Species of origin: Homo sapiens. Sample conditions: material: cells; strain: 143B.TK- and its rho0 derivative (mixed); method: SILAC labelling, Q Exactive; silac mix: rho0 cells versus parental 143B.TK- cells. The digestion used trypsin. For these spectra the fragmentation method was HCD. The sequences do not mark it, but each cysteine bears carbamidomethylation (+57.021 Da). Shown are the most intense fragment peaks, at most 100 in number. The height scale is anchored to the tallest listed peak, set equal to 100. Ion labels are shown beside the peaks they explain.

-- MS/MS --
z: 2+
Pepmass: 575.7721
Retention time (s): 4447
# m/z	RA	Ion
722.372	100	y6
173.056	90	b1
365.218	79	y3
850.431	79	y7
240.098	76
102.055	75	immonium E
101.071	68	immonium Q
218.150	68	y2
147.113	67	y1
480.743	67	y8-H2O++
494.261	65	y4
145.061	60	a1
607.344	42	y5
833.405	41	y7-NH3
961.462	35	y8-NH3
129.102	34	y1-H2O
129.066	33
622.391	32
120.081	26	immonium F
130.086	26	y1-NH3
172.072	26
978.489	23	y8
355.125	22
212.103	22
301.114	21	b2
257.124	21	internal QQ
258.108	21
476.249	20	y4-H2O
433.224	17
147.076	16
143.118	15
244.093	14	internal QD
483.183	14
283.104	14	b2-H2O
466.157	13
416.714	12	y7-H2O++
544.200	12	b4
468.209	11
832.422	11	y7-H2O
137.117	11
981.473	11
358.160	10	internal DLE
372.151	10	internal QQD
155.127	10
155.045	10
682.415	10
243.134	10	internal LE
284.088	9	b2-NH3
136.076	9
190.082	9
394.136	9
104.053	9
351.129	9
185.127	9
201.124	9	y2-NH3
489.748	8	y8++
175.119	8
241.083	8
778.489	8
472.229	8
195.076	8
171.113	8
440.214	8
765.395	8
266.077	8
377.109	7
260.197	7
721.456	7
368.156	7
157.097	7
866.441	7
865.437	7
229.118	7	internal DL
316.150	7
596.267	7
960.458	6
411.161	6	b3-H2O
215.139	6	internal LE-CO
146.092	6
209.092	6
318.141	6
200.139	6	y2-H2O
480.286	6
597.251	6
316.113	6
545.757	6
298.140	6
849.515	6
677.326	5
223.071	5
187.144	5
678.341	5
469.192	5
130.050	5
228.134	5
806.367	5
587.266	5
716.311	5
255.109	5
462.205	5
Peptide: (carb)-EQQDLEFAK [near certain]
Modifications: carbamylation on the N-terminus
Precursor error: -0.5 ppm
Explained intensity: 65%
Bonds covered: 8 of 8
Protein: 26S proteasome non-ATPase regulatory subunit 3 (PSMD3, O43242)
Location: 515-523
Precursor neutral mass: 1149.530 Da